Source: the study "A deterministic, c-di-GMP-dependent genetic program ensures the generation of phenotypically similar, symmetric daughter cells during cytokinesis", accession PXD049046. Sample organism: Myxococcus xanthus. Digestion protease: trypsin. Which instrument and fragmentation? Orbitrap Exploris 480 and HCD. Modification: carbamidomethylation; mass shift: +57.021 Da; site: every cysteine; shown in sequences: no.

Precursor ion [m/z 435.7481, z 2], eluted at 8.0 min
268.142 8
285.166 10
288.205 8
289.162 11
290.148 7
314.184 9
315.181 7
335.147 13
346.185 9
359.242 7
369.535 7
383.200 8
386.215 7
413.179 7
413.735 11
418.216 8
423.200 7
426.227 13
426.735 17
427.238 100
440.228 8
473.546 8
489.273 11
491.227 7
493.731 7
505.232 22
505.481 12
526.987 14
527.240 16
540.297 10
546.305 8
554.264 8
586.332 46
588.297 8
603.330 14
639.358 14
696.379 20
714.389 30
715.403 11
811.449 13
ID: RQPGTVGR
Confidence: 0.99
PTMs: none
Theoretical neutral mass: 869.4831 Da
Precursor error: -1.7 ppm
Backbone bonds with an ion: 5 of 7
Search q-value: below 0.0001
Neutral mass: 869.482 Da
Order taken from the database: G4-V6
Fragment annotation: 427.238: precursor-NH3²⁺, 586.332: y6, 714.389: y7, 696.379: b7, 639.358: b6, 489.273: y5, 285.166: b2, 314.184: y3-NH3, 268.142: b2-NH3